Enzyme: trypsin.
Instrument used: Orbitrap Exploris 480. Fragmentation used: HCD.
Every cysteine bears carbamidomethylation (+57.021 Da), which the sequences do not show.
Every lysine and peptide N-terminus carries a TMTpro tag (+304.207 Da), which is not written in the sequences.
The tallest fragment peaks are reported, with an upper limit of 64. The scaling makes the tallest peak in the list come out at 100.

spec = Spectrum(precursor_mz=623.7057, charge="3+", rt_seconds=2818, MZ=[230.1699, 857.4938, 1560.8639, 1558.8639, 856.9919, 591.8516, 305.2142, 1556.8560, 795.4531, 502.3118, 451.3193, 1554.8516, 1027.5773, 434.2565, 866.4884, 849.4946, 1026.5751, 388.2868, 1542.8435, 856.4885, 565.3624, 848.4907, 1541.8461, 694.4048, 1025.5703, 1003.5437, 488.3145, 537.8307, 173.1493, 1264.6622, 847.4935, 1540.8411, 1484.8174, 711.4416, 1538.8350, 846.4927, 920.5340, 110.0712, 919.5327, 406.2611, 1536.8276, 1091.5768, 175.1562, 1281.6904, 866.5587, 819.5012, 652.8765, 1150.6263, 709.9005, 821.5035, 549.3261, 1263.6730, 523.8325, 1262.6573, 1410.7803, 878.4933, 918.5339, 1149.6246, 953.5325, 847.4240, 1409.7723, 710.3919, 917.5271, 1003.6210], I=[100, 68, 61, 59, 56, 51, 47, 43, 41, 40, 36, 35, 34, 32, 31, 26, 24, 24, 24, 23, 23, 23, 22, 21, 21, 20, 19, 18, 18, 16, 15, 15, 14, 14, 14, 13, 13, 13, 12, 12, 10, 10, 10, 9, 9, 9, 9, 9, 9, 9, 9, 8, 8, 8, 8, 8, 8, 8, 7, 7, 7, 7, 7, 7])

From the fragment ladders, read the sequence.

Precursor record: m/z 623.7057 | charge 3+ | neutral mass 1868.095 Da.

y ladder, starting at 19.018 for water plus a proton, read from the C-terminus:
y1 451.3193: +432.3015 = K(+304.21)
y2 565.3624: +114.0431 = N
y3 694.4048: +129.0424 = E
y4 795.4531: +101.0483 = T
y5 866.4884: +71.0353 = A
y6 1003.5437: +137.0553 = H
MH+ exceeds the last y ion by 865.56, corresponding to perhaps E + K(+304.21), after taking off the terminal +304.21 (order unknown)

Take a proton (1.007) as the start and read the b series from the N-terminus:
b1 434.2565: +433.2492 = E with the terminal +304.21
b2 866.5587: +432.3022 = K(+304.21)
b3 1003.6210: +137.0623 = H

The matching sequence is EKHATENK, which has a calculated mass of 1868.094 Da.

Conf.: 99%
Assignments:
cleaved tag: 305.2142
y(4): 795.4531
b(3)(2+): 502.3118
y(1): 451.3193
b(1): 434.2565
y(5): 866.4884
y(2): 565.3624
y(3): 694.4048
y(6): 1003.5437
b(4)(2+): 537.8307
imm(H): 110.0712
a(1): 406.2611
b(2): 866.5587
b(6)(2+): 652.8765
b(7)(2+): 709.9005
b(3): 1003.6210